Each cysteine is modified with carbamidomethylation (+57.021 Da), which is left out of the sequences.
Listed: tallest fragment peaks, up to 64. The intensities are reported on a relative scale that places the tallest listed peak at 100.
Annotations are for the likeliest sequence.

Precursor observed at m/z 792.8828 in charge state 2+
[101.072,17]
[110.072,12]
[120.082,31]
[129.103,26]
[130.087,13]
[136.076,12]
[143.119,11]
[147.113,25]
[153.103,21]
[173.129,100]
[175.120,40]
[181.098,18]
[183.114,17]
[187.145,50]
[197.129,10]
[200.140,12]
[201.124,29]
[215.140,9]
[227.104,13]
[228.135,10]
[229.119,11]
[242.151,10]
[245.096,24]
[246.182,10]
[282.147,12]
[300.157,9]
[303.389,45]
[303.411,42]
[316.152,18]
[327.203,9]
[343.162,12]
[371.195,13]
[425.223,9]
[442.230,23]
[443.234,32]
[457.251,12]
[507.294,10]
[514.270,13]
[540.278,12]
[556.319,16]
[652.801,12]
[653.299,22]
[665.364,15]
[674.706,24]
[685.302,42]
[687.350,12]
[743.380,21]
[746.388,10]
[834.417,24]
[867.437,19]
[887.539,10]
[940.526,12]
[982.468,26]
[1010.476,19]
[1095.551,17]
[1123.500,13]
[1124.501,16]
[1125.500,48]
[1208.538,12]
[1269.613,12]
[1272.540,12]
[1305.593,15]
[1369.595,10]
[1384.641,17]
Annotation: 147.113 = y1 +K; 246.182 = y2 +V; 507.294 = y4 +NF; 665.364 = y6 +SA; 867.437 = y7 +W[Oxidation]; 982.468 = y8 +D; 1095.551 = y9 +L; 1269.613 = y11 +SS; 1384.641 = y12 +D; 201.124 = b2 +SI; 316.152 = b3 +D; 129.103 = y1-H2O; 130.087 = y1-NH3; 183.114 = b2-H2O; 173.129 = a2; 120.082 = immonium F
Sequence: SIDSSLDW[Oxidation]SANFVK
Conf.: fairly high, 90%
Precursor error: +2.7 ppm | Explained intensity: 31% | Bonds covered: 9 of 13 | Measured neutral mass: 1583.751 Da | Stretches of unproven order: S1-I2, S9-A10, N11-F12

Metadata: The sample was prepared from Drosophila melanogaster. The enzyme used for digestion was trypsin. Fragmentation: HCD.